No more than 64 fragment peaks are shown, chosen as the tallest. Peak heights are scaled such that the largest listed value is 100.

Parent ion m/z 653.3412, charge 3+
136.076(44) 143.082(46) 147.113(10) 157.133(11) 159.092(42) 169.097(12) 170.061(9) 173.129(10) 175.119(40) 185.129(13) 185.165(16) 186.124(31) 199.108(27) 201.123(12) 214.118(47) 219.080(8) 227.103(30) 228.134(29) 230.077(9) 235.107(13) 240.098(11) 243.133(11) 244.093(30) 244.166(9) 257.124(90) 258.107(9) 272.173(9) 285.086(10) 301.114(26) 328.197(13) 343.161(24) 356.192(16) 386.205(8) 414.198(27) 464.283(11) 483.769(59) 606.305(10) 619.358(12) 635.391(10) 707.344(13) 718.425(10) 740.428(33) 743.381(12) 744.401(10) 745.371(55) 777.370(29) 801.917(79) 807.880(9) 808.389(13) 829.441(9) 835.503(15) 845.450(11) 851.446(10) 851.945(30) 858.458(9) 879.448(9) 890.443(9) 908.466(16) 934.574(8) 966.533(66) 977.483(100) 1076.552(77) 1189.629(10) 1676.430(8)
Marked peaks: 175.119 (y1), 777.370 (y6), 890.443 (y7), 977.483 (y8), 1076.552 (y9), 1189.629 (y10), 745.371 (y13^2+), 801.917 (y14^2+), 851.446 (y15^2+), 908.466 (y16^2+), 143.082 (b1), 257.124 (b2), 356.192 (b3), 240.098 (b2-NH3), 328.197 (a3), 301.114 (internal NDA), 343.161 (internal LND), 414.198 (internal LNDA)
Peptide matches:
1) (+43.01)-VNVLNDALVSIC(+57.02)NAEKR (more likely than not, 80%)

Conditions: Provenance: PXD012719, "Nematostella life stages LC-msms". This one is from Nematostella vectensis. Protease used: trypsin. The fragmentation method was HCD, and the measurements were made on Q Exactive.